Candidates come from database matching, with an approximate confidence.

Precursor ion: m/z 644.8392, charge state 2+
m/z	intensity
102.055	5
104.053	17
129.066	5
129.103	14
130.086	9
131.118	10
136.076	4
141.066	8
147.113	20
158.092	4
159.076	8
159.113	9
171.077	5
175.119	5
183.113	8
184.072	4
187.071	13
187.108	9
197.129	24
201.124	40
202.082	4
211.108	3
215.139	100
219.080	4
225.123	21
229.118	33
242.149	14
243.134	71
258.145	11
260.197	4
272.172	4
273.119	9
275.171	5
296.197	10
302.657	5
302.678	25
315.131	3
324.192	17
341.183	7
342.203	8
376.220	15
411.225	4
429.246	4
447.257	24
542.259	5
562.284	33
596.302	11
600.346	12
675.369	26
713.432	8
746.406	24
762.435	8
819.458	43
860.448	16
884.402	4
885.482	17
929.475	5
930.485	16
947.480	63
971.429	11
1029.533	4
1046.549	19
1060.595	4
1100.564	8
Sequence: unassigned
Observed mass: 1287.664 Da

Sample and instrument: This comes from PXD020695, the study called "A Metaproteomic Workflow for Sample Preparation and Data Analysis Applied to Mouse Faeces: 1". Sample details: organism: mouse gut metagenome; material: faeces. Enzyme: trypsin. Run on Q Exactive HF, fragmented with HCD.